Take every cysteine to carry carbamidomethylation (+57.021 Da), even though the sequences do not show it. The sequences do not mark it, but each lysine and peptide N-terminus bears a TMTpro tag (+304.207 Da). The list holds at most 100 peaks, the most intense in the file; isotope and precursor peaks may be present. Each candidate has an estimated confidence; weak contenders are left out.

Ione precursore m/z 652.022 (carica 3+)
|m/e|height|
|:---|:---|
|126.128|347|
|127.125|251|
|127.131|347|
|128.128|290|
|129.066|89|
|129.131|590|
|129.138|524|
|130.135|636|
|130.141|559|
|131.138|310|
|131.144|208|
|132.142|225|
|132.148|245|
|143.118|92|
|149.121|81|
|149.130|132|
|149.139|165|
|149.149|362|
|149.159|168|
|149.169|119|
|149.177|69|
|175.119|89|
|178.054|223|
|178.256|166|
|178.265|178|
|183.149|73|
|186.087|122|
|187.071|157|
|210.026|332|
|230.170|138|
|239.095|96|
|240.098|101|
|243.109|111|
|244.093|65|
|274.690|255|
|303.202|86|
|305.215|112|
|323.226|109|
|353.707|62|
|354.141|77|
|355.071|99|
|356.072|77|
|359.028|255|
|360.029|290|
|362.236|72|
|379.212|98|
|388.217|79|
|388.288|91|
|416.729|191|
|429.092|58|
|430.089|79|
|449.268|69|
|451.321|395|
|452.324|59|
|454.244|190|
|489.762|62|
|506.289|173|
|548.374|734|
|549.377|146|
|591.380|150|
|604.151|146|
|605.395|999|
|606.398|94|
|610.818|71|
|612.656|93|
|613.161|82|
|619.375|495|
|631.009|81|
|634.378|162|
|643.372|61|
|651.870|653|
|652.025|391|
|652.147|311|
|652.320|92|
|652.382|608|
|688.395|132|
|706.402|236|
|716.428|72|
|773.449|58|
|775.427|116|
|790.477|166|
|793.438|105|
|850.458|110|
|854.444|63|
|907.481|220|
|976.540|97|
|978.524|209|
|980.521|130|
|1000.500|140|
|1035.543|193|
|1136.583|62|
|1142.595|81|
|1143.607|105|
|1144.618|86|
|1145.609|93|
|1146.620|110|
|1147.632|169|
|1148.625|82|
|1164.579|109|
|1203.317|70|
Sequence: GSGLSSGGAGEGQGPK - 99%
PTMs: only the fixed ones | Calculated mass: 1953.0413 Da | Intensity explained: 60% | Backbone bonds with an ion: 14 of 15 | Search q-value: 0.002 | Species: Mus musculus | Specificity: one end was not made by the enzyme | Residues whose order the peaks leave open: G12-Q13
Fragment matches:
451.321	y1
548.374	y2
274.690	y2++
605.395	y3
303.202	y3++
790.477	y5
976.540	y7
362.236	b1
449.268	b2
506.289	b3
619.375	b4
706.402	b5
793.438	b6
850.458	b7
907.481	b8
978.524	b9
1035.543	b10
1164.579	b11
716.428	y4-NH3
773.449	y5-NH3
1143.607	y10-H2O
688.395	b5-H2O
775.427	b6-H2O
591.380	a4
1136.583	a11
652.025	prec+++
129.066	internal GA
186.087	internal GQ
187.071	internal GE
243.109	internal GQG
244.093	internal GEG
305.215	intact tag
126.128	reporter
127.125	reporter
127.131	reporter
128.128	reporter
129.131	reporter
129.138	reporter
130.135	reporter
130.141	reporter
131.138	reporter
131.144	reporter
132.142	reporter
132.148	reporter
452.324	y1 13C
549.377	y2 13C
606.398	y3 13C
1144.618	y10-H2O 13C

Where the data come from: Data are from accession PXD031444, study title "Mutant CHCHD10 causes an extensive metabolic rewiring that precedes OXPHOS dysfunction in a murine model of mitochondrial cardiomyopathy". Origin (species): Mus musculus. Digest: trypsin. The peptide ions were fragmented by HCD; the mass spectrometer was Orbitrap Fusion Lumos.